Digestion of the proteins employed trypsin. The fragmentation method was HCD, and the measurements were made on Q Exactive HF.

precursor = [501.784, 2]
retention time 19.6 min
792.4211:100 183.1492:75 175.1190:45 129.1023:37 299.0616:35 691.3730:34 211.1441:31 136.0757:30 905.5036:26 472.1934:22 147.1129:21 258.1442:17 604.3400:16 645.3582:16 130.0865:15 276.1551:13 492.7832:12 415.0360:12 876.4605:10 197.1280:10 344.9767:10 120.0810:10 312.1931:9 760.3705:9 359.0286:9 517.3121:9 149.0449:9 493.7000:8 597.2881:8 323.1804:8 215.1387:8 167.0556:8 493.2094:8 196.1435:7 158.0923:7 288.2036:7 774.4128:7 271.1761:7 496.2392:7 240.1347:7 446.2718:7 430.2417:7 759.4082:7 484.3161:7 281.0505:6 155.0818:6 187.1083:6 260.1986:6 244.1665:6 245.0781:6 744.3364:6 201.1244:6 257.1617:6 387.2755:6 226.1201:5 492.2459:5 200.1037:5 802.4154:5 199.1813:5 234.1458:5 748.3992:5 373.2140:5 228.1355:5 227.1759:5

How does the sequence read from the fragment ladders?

In neutral form, the 2+ precursor at m/z 501.784 has a mass of 1001.553 Da.

Reading the y ions from the C-terminus, with water plus a proton (19.018) as the start:
y1 175.1190: +156.1012 = R
y2 288.2036: +113.0846 = L/I
y4 446.2718: +158.0682 = perhaps A + S, or G + T (order unknown)
y5 517.3121: +71.0403 = A
y6 604.3400: +87.0279 = S
y7 691.3730: +87.0330 = S
y8 792.4211: +101.0481 = T
y9 905.5036: +113.0825 = L/I
Taking the last y ion from MH+ leaves 97.06 = P

Take a proton (1.007) as the start and read the b series from the N-terminus:
b2 211.1441: +210.1368 = perhaps L/I + P (order unknown)
b3 312.1931: +101.0490 = T

Together the steps give PLTSSA(158.0682 Da)LR, with each open stretch written as its mass. I and L are not distinguished.

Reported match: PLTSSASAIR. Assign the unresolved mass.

- SA: calculated 158.069, observed 158.0682
Its calculated mass is 1001.551 Da, and the precursor gives 1001.553.

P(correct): 0.99
Fragment annotation: 792.4211 -> y8; 183.1492 -> a2; 175.1190 -> y1; 691.3730 -> y7; 211.1441 -> b2; 905.5036 -> y9; 604.3400 -> y6; 197.1280 -> internal LT-H2O; 312.1931 -> b3; 517.3121 -> y5; 215.1387 -> internal LT; 158.0923 -> y1-NH3; 288.2036 -> y2; 774.4128 -> y8-H2O; 271.1761 -> y2-NH3; 446.2718 -> y4